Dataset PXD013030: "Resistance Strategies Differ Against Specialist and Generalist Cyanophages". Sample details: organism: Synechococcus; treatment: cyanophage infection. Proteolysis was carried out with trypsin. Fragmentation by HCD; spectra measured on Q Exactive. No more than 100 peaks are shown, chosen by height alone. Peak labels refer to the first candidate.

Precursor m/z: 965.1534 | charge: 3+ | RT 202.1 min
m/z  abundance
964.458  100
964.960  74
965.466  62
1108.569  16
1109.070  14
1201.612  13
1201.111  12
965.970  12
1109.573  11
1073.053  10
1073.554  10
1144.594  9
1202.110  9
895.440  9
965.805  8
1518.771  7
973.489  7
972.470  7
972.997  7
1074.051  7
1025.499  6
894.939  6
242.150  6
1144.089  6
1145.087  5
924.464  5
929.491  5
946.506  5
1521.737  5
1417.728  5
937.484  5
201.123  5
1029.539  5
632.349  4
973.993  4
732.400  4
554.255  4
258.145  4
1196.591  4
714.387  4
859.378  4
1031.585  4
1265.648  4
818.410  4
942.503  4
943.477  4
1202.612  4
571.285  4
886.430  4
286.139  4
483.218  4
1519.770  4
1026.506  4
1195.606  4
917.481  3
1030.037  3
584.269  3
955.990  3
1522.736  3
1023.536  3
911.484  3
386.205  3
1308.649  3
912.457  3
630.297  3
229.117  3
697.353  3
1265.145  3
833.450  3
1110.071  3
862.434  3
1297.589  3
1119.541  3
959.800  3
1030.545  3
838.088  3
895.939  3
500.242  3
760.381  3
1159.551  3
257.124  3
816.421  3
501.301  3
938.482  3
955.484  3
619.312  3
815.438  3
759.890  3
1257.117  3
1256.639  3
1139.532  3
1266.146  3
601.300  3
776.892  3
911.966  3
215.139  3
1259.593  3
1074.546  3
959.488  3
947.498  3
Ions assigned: 257.124 b5-NH3 2+, 501.301 y5-NH3, 630.297 b12-H2O 2+, 859.378 b8, 959.488 p-NH3 3+, 972.470 b9, 1031.585 y10, 1119.541 b10, 1159.551 b11-NH3, 1259.593 b25 2+
Proposed sequence: K[Carboxymethyl]QTGGDDVLFGTVTNGDVAEAIEAATKK (speculative, 25%) / something unlisted (fair, 75%)
Observed mass: 2892.438 Da